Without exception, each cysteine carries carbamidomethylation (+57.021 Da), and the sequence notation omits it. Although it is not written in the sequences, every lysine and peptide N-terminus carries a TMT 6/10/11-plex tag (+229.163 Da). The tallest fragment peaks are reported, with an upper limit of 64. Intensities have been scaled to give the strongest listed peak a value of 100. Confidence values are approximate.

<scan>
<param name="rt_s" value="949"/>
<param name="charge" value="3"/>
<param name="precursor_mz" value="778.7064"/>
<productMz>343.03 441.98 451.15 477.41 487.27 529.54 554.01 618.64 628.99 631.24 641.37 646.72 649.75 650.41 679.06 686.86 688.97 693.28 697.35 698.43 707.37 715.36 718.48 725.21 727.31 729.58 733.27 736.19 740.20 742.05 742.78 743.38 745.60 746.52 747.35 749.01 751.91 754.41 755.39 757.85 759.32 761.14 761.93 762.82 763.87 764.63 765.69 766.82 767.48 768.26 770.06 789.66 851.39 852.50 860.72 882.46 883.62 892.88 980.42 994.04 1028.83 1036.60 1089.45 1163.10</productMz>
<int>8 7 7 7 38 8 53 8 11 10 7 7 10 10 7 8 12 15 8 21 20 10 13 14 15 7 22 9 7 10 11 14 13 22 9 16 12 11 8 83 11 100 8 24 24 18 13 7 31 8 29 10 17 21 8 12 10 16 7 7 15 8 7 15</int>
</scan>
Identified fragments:
y2 +TK: 477.41
y4 +TE: 707.37
y6 +SG: 851.39
y11²⁺: 698.43
y12²⁺ +G: 727.31
y14²⁺ +HN: 852.50
b4: 631.24
b6 +HN: 882.46
b6²⁺: 441.98
b12²⁺: 742.78
y10²⁺ or b10²⁺: 649.75
Proposed peptide: ANSEHNGPM[+15.9949]DGQSGTETK [0.99]
Modified residues: oxidation on M9 | Molecular formula: C88[13C]8H154N26[15N]2O37S | Calculated mass: 2333.0959 Da | Error: +0.6 ppm | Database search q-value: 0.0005 | Source protein: Heat shock 70 kDa protein 4L (HSPA4L, O95757) | Position in protein: 802-819 | Measured neutral mass: 2333.097 Da | Residues the ladder does not order: A1-E4, H5-N6, P8-Q12, S13-G14, T15-E16, T17-K18

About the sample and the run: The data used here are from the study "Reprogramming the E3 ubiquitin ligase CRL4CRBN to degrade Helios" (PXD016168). The biological source of the sample is Homo sapiens. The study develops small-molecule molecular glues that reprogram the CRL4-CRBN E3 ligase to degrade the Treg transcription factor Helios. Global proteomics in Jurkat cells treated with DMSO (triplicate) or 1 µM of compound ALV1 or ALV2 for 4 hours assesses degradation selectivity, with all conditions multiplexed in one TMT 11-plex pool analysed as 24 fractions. Experimental condition: run type: fraction series; strain: Jurkat; material: cells; health: T-cell acute lymphoblastic leukemia cell line; time: 4 hours; tmt channels: vehicle (DMSO) x3, ALV1 1 µM, ALV2 1 µM; fraction: 14. Enzyme: trypsin. Spectra were recorded on Orbitrap Fusion Lumos using CID fragmentation. Fragment tolerance: 0.5 m/z.